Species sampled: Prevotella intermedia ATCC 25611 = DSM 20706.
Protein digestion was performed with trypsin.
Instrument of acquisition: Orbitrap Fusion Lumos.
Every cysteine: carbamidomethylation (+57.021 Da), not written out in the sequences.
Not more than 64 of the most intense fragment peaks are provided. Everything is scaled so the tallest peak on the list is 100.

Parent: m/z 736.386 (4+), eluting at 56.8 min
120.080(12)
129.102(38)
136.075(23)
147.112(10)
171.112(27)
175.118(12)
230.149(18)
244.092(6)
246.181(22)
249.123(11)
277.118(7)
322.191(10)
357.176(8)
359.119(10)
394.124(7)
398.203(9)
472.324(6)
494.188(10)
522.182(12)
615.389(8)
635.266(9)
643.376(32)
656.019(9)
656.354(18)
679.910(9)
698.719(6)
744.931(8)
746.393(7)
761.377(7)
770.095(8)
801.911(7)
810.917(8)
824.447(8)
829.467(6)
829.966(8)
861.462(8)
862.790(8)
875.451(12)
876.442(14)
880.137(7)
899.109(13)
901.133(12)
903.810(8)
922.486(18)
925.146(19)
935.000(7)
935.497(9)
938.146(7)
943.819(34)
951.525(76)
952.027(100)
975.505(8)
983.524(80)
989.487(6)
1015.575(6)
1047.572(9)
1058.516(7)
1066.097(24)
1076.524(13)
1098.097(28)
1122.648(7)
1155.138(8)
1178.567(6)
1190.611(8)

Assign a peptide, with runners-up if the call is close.
IGADDYITKPFSM(+15.99)EELVFRIEAILR, 99%

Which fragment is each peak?
- 175.118: y1
- 472.324: y4
- 615.389: y10++
- 679.910: y11++
- 861.462: y14++
- 935.000: y15++
- 983.524: y16++
- 656.019: y16+++
- 1047.572: y17++
- 698.719: y17+++
- 1098.097: y18++
- 770.095: y19+++
- 824.447: y20+++
- 862.790: y21+++
- 901.133: y22+++
- 943.819: y24+++
- 171.112: b2
- 357.176: b4
- 635.266: b6
- 829.467: y14-CH4SO++
- 951.525: y16-CH4SO++
- 1015.575: y17-CH4SO++
- 1066.097: y18-CH4SO++
- 244.092: internal GAD
- 359.119: internal GADD
- 394.124: internal DDY
- 120.080: imm F
- 136.075: imm Y
- 656.354: y16+++ M+1
- 829.966: y14-CH4SO++ M+1
- 935.497: y15++ M+1
- 952.027: y16-CH4SO++ M+1

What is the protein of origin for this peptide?
DNA-binding response regulator (CLI71_02130, A0A0H5B153), residues 97 to 121; the same sequence is also encoded elsewhere (other genes: 1).

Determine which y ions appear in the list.
y1, y4, y10, y11, y14, y15, y16, y17, y18, y19, y20, y21, y22 and y24.

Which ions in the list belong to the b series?
b2, b4 and b6.

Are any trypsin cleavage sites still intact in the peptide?
1: after R19.